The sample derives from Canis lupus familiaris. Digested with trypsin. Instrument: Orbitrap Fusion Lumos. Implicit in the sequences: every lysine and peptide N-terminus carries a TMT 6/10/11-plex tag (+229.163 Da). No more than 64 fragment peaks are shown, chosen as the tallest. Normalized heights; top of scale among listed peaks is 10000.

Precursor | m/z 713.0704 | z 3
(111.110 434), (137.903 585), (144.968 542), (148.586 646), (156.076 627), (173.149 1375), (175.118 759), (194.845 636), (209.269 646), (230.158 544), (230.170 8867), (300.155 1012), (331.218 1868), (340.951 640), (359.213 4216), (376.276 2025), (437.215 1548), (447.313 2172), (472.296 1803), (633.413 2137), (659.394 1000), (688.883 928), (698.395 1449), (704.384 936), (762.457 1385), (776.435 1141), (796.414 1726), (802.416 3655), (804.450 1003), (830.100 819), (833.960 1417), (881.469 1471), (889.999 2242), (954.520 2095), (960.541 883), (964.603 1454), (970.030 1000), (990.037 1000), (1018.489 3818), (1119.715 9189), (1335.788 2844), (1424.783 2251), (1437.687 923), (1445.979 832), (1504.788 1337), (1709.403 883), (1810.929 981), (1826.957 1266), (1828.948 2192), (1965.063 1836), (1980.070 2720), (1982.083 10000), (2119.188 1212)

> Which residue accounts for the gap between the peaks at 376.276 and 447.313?
Gap: 71.037 | Match: alanine (A) | Residue mass: 71.037

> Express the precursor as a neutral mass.
2136.189 Da. Working: subtract the proton mass 1.00728 from the m/z, then multiply by 3.

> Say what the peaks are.
376.276: y1 +K, 447.313: y2 +A, 633.413: y4 +SV, 762.457: y5 +E, 1119.715: y6 +K, 1335.788: y8 +TD, 776.435: y10++ +TD, 889.999: y12++ +LN, 359.213: b1 +E, 472.296: b2 +L, 802.416: b5 +NTD, 1018.489: b7 +TD, 1504.788: b9 +KE, 796.414: b10++ +S, 881.469: b12++ +VA, 659.394: y8-H2O++, 331.218: a1, 230.170: tag ion

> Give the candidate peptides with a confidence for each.
ELNTDTDKESVAK [99%]